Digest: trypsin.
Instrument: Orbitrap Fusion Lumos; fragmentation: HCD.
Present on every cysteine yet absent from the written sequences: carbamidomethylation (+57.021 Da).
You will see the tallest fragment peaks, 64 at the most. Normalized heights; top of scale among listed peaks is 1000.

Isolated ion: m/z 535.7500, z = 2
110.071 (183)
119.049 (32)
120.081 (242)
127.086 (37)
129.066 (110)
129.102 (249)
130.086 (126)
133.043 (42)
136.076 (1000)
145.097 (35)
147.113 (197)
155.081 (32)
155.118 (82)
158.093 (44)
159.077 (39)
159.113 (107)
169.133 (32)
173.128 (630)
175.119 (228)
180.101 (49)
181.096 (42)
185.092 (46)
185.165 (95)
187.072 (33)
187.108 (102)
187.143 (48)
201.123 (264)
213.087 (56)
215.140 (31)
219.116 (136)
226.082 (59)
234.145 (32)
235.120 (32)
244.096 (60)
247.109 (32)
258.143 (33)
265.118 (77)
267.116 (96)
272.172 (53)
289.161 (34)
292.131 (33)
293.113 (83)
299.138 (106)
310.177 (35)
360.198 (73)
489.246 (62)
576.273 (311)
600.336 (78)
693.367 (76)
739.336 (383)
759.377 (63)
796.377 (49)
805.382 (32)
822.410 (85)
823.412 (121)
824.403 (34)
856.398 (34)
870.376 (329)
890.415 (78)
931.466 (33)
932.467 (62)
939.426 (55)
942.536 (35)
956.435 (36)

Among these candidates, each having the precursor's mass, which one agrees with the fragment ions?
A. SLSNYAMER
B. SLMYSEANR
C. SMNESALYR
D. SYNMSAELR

B, SLMYSEANR.

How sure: 0.99
Peak labels: 175.119 is y1, 289.161 is y2, 360.198 is y3, 489.246 is y4, 576.273 is y5, 739.336 is y6, 870.376 is y7, 201.123 is b2, 158.093 is y1-NH3, 173.128 is a2, 136.076 is immonium Y